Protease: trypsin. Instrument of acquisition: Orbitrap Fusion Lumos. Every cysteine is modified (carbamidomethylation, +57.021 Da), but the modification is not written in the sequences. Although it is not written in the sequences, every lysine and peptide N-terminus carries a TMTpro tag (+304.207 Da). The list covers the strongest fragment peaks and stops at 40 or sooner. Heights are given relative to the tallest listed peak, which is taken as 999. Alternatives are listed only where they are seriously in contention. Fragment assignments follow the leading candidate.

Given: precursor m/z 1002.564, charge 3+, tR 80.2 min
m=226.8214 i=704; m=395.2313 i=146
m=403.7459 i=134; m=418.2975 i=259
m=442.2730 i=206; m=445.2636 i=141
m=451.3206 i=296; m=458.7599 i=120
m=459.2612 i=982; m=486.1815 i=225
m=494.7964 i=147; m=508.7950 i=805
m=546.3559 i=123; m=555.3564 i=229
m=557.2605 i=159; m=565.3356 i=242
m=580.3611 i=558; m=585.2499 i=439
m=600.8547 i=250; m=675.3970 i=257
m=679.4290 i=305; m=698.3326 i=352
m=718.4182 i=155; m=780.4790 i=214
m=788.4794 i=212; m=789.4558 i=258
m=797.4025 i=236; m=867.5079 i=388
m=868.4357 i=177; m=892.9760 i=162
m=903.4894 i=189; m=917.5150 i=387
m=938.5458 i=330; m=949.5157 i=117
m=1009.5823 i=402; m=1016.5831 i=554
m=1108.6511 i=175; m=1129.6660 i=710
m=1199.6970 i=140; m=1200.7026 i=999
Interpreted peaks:
ion	m/z
b4++	395.23
b1	442.27
y1	451.32
b5++	459.26
internal PN(+0.98)GSE	486.18
b6++	508.80
b2	555.36
b7++	565.34
y2	580.36
internal PN(+0.98)GSEV	585.25
b8++	600.85
y3	679.43
b3	718.42
y4	780.48
b4	789.46
y5	867.51
b14++	892.98
y15++	903.49
b5	917.52
y6	938.55
b15++	949.52
y7	1009.58
b6	1016.58
y8	1108.65
b7	1129.67
b8	1200.70
Likeliest peptide: HIYAQVIAPN(+0.98)GSEVLVAASTVEK, probability 90%
Molecular formula: C123[13C]14H223N29[15N]4O41
Calculated monoisotopic mass: 3004.6730 Da
Intensity explained: 75%
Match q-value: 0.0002
Measured neutral mass: 3004.670 Da